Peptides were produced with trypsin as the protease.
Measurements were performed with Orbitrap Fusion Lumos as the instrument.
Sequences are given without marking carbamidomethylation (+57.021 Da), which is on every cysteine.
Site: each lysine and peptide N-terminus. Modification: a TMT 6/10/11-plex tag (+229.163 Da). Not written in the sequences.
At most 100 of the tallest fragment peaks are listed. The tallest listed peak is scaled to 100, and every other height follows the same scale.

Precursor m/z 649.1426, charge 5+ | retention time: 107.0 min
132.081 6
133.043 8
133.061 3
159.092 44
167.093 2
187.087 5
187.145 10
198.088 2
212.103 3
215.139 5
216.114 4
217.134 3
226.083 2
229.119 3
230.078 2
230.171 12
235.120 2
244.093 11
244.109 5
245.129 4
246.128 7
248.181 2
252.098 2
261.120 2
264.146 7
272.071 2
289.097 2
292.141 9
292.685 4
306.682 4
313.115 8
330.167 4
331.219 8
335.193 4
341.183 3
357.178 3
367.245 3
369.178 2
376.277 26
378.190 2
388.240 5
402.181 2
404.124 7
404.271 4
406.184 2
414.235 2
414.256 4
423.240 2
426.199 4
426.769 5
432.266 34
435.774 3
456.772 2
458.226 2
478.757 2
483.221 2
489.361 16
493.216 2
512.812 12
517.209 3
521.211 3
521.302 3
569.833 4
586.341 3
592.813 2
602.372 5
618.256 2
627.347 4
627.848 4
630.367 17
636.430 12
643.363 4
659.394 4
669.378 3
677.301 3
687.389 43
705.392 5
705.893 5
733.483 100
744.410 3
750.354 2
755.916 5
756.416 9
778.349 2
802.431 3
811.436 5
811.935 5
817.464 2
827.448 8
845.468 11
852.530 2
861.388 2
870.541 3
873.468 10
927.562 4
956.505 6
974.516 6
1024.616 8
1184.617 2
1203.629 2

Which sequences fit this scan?
1. TTPTGWTLDQCIQTGVDNPGHPFIK - 0.99

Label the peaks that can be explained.
y1 376.277
y2 489.361
y3 636.430
y4 733.483
y4++ 367.245
y5 870.541
y5++ 435.774
y6 927.562
y7 1024.616
y7++ 512.812
y8++ 569.833
y9++ 627.347
y11++ 705.392
y12++ 755.916
y15++ 956.505
b1 331.219
b2 432.266
b4 630.367
b5 687.389
b6 873.468
b7 974.516
y13-NH3++ 811.436
b2-H2O 414.256
b5-H2O 669.378
b9-H2O 1184.617
a2 404.271
a4 602.372
a5 659.394
a6 845.468
internal TL-CO 187.145
internal NP 212.103
internal TL 215.139
internal GW-CO 216.114
internal PF-CO 217.134
internal LD 229.119
internal DN 230.078
internal HP 235.120
internal DQ 244.093
internal GW 244.109
internal PF 245.129
internal QC 289.097
internal PGH 292.141
internal TLD 330.167
internal LDQ 357.178
internal QCI 402.181
internal DQC 404.124
internal NPGH 406.184
internal VDNP 426.199
internal TLDQ 458.226
internal LDQC 517.209
C(cam) immonium 133.043
W immonium 159.092
cleaved tag 230.171
y9++ 13C 627.848
y11++ 13C 705.893
y12++ 13C 756.416
y13-NH3++ 13C 811.935

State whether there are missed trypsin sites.
None were missed.

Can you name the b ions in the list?
b1, b2, b4, b5, b6 and b7.